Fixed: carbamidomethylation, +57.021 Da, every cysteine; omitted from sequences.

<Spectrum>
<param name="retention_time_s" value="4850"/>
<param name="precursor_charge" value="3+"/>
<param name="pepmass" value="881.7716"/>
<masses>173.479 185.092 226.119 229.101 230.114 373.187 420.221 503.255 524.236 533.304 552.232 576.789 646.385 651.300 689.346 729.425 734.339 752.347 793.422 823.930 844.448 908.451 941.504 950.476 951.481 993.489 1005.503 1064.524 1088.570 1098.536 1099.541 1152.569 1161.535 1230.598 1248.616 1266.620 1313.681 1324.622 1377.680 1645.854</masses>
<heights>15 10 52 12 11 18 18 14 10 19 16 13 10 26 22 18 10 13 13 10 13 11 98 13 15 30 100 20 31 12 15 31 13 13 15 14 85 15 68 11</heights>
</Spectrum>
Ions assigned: 226.119 -> internal PQ, 230.114 -> internal TQ, 373.187 -> internal PQF, 420.221 -> y(4), 503.255 -> y(9) 2+, 524.236 -> a(5), 533.304 -> y(5), 552.232 -> b(5), 576.789 -> y(10) 2+, 646.385 -> y(6), 651.300 -> b(6), 689.346 -> y(12) 2+, 729.425 -> y(7)-CH4SO, 734.339 -> b(7)-H2O, 752.347 -> b(7), 793.422 -> y(7), 844.448 -> y(8)-CH4SO, 908.451 -> y(8), 941.504 -> y(9)-CH4SO, 993.489 -> b(9), 1005.503 -> y(9), 1064.524 -> b(10), 1088.570 -> y(10)-CH4SO, 1152.569 -> y(10), 1248.616 -> b(12)-H2O, 1266.620 -> b(12), 1313.681 -> y(12)-CH4SO, 1377.680 -> y(12)
Plausible peptides: {"GHNGWVTQIATTPQFPDM[Oxidation]ILSASR": "99%"}
Calculated mass: 2642.2911 Da
Intensity explained: 84%
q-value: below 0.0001
Species: Homo sapiens
Neutral mass: 2642.293 Da

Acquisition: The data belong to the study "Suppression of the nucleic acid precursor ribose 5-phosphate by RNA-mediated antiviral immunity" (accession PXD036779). Organism: Homo sapiens. Conditions of this sample: strain: HEK293 (PKR suppressed); material: cells; time: 48 h after transfection; extract: GFP-Trap pull-down, tryptic digest. Proteins were subjected to digestion with trypsin. Acquired on Orbitrap Fusion.